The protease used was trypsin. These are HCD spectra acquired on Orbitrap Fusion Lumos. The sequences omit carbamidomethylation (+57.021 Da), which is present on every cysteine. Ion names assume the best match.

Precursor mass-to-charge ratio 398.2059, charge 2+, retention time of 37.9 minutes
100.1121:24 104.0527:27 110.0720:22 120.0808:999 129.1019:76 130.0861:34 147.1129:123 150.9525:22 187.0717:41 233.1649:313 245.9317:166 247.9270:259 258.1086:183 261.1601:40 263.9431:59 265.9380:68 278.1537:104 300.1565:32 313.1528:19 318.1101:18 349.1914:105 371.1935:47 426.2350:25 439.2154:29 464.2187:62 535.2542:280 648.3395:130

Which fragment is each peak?
147.1129: y1 +K
278.1537: y2 +M
349.1914: y3 +A
464.2187: y4 +D
535.2542: y5 +A
648.3395: y6 +L
261.1601: b2 +FL
129.1019: y1-H2O
130.0861: y1-NH3
233.1649: a2
187.0717: internal-AD
258.1086: internal-ADA
300.1565: internal-LAD
318.1101: internal-DAM
371.1935: internal-LADA
104.0527: M immonium
120.0808: F immonium

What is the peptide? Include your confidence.
FLADAMK (prob. 99%)

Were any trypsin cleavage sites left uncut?
No missed cleavages.

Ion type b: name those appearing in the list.
b2.

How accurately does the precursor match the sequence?
theoretical_mz=398.2071; error=-3.0 ppm.

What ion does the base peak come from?
m/z 120.0808 is labelled F immonium, which refers to the immonium ion of phenylalanine.